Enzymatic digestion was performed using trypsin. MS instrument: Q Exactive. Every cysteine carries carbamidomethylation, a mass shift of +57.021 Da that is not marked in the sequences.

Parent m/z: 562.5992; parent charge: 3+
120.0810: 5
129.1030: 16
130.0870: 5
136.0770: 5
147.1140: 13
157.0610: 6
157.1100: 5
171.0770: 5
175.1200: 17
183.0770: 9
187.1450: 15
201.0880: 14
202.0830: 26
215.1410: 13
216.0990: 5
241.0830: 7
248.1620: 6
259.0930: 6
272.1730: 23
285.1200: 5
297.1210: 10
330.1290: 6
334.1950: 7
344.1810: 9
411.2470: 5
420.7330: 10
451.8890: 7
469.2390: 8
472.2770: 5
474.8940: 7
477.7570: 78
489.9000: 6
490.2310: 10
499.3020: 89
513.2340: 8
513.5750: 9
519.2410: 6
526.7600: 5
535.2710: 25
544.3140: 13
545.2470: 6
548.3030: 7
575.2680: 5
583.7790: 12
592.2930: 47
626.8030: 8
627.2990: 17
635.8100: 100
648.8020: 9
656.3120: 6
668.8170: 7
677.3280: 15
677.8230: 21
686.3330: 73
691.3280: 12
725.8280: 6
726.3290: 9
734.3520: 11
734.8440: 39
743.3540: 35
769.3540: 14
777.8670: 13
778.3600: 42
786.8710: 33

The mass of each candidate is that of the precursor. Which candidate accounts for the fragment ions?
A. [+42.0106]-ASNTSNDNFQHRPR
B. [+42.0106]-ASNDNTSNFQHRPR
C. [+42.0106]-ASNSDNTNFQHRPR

The answer is A. Matched b and y ions stand at 11 for A, 8 for B and 8 for C.

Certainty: 0.99
Peak annotations: immonium F = 120.08 | y1-H2O = 157.11 | y1 = 175.12 | b2-H2O = 183.08 | b2 = 201.09 | int(SN) = 202.08 | int(NT) = 216.10 | y2 = 272.17 | b3-H2O = 297.12 | y3-NH3 = 411.25 | y6^2+ = 420.73 | y7-NH3^2+ = 469.24 | y7^2+ = 477.76 | y8-NH3^2+ = 526.76 | y8^2+ = 535.27 | y4-NH3 = 548.30 | y9-NH3^2+ = 583.78 | y9^2+ = 592.29 | y10-H2O^2+ = 626.80 | y10-NH3^2+ = 627.30 | y10^2+ = 635.81 | y11-H2O^2+ = 677.33 | y11-NH3^2+ = 677.82 | y11^2+ = 686.33 | y12-H2O^2+ = 734.35 | y12-NH3^2+ = 734.84 | y12^2+ = 743.35 | y13-H2O^2+ = 777.87 | y13-NH3^2+ = 778.36 | y13^2+ = 786.87